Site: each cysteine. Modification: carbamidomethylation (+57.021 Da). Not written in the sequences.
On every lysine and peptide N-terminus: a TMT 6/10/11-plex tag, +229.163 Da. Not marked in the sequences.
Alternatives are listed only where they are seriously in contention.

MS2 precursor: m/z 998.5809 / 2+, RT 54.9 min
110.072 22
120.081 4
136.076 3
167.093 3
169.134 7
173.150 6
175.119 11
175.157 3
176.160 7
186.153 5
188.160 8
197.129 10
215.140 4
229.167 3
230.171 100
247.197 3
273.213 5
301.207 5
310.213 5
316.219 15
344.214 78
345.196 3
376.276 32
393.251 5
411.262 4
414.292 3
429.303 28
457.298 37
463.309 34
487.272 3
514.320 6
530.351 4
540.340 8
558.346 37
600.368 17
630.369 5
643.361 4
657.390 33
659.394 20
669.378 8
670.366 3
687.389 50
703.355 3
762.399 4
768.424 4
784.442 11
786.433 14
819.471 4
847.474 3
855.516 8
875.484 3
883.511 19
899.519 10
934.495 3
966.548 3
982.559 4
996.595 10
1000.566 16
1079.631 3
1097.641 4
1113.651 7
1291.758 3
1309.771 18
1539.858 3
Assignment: NITEPVITLEGHSK (99%)
Modifications: only the fixed ones; Cleavages seen: 13 of 13; Protein's organism: Mus musculus; Stretches of unproven order: none
Identified fragments: 110.072: Imm-H, 169.134: int(PV-CO), 197.129: int(PV), 215.140: int(IT), 230.171: intact tag, 310.213: int(PVI), 316.219: a(1), 344.214: b(1), 376.276: y(1), 411.262: int(PVIT), 429.303: a(2), 457.298: b(2), 463.309: y(2), 530.351: a(3), 540.340: b(3)-H2O, 558.346: b(3), 600.368: y(3), 657.390: y(4), 659.394: a(4), 669.378: b(4)-H2O, 670.366: b(4)-NH3, 687.389: b(4), 768.424: y(5)-H2O, 784.442: b(5), 786.433: y(5), 855.516: a(6), 883.511: b(6), 899.519: y(6), 982.559: y(7)-H2O, 996.595: b(7), 1000.566: y(7), 1079.631: b(8)-H2O, 1097.641: b(8), 1113.651: y(8), 1291.758: y(10)-H2O, 1309.771: y(10), 1539.858: y(12)

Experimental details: Source species: Mus musculus. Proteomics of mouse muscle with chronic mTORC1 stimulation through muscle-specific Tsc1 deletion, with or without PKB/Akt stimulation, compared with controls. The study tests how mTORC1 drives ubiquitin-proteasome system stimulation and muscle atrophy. Recorded for this sample: material: skeletal muscle. The protein sample was treated with trypsin for digestion. Spectrometer: Q Exactive HF.